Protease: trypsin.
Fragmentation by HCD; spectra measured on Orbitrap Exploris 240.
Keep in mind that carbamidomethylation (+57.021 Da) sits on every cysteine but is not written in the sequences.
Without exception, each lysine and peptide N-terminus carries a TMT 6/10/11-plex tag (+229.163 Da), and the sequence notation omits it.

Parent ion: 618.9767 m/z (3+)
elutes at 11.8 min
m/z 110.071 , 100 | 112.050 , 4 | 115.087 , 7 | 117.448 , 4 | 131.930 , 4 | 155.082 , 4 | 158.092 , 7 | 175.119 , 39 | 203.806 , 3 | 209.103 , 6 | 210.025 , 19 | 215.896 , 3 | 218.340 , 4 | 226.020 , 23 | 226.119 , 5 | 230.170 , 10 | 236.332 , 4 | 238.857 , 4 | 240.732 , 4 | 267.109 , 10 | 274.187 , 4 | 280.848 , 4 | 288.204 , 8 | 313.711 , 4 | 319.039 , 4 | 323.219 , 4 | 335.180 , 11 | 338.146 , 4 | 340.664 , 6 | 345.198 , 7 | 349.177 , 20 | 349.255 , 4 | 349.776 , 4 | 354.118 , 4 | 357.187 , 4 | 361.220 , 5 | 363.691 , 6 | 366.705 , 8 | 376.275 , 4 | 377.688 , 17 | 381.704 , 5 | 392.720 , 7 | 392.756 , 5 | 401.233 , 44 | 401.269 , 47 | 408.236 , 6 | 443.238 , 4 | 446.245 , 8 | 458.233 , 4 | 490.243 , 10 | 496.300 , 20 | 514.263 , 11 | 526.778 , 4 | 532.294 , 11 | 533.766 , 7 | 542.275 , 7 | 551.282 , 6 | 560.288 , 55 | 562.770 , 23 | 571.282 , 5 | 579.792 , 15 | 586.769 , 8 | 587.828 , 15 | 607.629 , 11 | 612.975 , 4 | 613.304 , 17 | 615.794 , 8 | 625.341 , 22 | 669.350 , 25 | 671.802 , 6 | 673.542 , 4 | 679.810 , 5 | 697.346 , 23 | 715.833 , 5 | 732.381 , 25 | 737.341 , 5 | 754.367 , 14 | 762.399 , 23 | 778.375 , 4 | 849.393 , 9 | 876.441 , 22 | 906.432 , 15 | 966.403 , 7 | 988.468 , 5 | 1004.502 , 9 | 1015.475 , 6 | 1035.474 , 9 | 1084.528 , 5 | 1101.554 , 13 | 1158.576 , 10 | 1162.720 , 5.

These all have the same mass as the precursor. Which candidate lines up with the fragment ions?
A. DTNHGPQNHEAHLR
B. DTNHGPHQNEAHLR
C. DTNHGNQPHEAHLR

A
Matched b and y ions per candidate: 22 for A, 19 for B and 19 for C.

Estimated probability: 0.99
Fragment ions:
175.119  y1+
288.204  y2+
496.300  y4+
625.341  y5+
762.399  y6+
381.704  y6++
876.441  y7+
1004.502  y8+
1101.554  y9+
551.282  y9++
1158.576  y10+
579.792  y10++
345.198  b1+
446.245  b2+
560.288  b3+
697.346  b4+
349.177  b4++
754.367  b5+
377.688  b5++
490.243  b7++
615.794  b9++
715.833  b11++
158.092  y1-NH3+
408.236  y3-NH3+
1084.528  y9-NH3+
571.282  y10-NH3++
542.275  b3-H2O+
340.664  b4-NH3++
737.341  b5-NH3+
671.802  b10-NH3++
532.294  a3+
669.350  a4+
612.975  prec-H2O+++
613.304  prec-NH3+++
155.082  int GP
209.103  int AH
226.119  int PQ
267.109  int HE
338.146  int HEA
110.071  H immonium
230.170  intact tag